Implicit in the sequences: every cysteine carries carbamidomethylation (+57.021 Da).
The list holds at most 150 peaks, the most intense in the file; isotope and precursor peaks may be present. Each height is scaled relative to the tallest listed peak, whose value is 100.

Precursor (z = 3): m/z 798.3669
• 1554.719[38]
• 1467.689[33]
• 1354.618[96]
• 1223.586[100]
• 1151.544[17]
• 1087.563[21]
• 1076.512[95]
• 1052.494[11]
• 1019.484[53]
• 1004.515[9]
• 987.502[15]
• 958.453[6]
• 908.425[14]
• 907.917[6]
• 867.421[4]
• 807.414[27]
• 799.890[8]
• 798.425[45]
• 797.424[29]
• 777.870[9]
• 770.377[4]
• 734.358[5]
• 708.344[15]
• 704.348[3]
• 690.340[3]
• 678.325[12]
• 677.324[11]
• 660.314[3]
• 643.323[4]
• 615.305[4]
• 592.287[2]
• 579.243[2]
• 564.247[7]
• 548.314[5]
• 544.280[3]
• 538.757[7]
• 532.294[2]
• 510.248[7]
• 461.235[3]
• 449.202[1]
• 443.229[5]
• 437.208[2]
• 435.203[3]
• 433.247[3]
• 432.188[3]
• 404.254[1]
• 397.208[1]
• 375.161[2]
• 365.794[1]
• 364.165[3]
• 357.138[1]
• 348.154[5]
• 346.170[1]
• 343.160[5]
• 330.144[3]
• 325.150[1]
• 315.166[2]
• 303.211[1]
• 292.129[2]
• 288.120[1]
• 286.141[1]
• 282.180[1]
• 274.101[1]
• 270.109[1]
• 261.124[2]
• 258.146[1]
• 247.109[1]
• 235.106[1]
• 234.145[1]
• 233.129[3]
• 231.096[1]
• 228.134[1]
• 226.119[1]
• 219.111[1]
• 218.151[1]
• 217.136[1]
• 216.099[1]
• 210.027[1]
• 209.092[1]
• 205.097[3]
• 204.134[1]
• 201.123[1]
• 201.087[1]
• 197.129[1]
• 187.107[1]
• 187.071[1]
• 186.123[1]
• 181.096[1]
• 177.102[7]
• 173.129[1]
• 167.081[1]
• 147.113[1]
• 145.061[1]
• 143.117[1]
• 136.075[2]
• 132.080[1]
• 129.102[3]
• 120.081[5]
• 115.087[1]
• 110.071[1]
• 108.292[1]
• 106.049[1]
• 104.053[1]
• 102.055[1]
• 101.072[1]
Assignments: y2 +KR 303.211 | y3 +T 404.254 | y5 +GS 548.314 | y6 +C 708.344 | y7 +V 807.414 | y9 +PD 1019.484 | y9(2+) 510.248 | y10 +G 1076.512 | y10(2+) 538.757 | y11 +F 1223.586 | y12 +M 1354.618 | y13 +I 1467.689 | y13(2+) 734.358 | y14 +S 1554.719 | y14(2+) 777.870 | y16(2+) +PY 907.917 | y17(2+) +T 958.453 | b2 +GF 205.097 | b3 +S 292.129 | b6 +GET 579.243 | y6-18 690.340 | a2 177.102 | internal SG 145.061 | internal SI-28 173.129 | internal GE 187.071 | internal SI 201.123 | internal ET 231.096 | internal PY-28 233.129 | internal FS 235.106 | internal PY 261.124 | internal GPD 270.109 | internal SGE 274.101 | internal GET 288.120 | internal PYS-18 330.144 | internal PYS 348.154 | internal TPYS 449.202 | internal PYSI 461.235 | E immonium 102.055 | M immonium 104.053 | F immonium 120.081 | Y immonium 136.075
ID: GFSGETPYSIMFGPDVCGSTKR (99%)
Modified residues: only the fixed ones
Molecular formula: C104H157N27O34S2
Precursor mass error: -1.6 ppm
Share of listed intensity explained: 66%
Cleavages seen: 15 of 21
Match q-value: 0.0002
From protein: Calreticulin (PPAR00522_LOCUS11289, A0A7S0YGD2)
Position in protein: 121-142
Stretches of unproven order: G1-F2, G4-E5, P7-Y8, P14-D15, G18-S19, K21-R22

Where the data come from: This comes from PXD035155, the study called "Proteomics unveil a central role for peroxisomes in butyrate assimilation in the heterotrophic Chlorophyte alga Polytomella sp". Species of origin: Polytomella sp. SAG 198.80. The study asks which metabolic pathways let the non-photosynthetic green alga Polytomella sp. assimilate butyrate, a volatile fatty acid found in dark fermentation effluents. Cells were grown on acetate or butyrate at 1 gC/L, sampled in exponential phase and compared by label-free quantitative proteomics, with three biological replicates per carbon source. Sample conditions: strain: SAG 198.80; material: cells; medium: HBP medium with butyrate (1 gC/L); time: exponential growth phase. Proteins were proteolysed with trypsin. Acquired on Q Exactive HF.